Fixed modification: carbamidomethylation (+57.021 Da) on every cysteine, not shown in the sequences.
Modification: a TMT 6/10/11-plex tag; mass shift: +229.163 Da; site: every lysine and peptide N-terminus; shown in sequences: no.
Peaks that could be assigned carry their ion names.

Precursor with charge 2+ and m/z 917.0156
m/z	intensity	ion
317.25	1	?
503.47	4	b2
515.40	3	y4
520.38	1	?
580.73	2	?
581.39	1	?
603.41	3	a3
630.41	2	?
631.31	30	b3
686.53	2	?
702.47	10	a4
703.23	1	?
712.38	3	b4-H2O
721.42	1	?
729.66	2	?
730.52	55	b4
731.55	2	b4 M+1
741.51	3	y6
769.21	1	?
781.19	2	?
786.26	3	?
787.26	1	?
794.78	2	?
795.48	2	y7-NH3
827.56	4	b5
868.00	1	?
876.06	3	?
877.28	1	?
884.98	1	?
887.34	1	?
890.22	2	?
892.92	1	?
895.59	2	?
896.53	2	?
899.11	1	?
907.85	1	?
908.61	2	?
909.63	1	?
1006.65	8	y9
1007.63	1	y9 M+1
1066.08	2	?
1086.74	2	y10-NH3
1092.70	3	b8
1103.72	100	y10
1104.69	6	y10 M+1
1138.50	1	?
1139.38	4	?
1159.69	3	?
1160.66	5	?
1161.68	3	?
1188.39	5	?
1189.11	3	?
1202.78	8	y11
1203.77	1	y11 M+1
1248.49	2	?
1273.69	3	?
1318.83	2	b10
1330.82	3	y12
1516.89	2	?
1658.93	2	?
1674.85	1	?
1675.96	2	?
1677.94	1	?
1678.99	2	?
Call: SWQVPPPAPEVQIR (confidence 99%)
Modified residues: only the fixed ones; Formula: C82[13C]4H134N21[15N]O22; Monoisotopic mass: 1832.0148 Da; Error: +1.0 ppm; Matched intensity: 75%; Protein's organism: Homo sapiens; Measured neutral mass: 1832.017 Da; Order not shown by the fragments: S1-W2, P6-A8, P9-E10, V11-R14

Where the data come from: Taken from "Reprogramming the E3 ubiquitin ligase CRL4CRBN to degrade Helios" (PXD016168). The sample originates from Homo sapiens. Conditions of this sample: run type: fraction series; strain: Jurkat; material: cells; health: T-cell acute lymphoblastic leukemia cell line; time: 4 hours; tmt channels: vehicle (DMSO) x3, ALV1 1 µM, ALV2 1 µM; fraction: 17. Peptides were generated by digestion with trypsin. The fragmentation method was CID, and the measurements were made on Orbitrap Fusion Lumos. Low-resolution MS/MS; allow 0.5 m/z on fragment masses.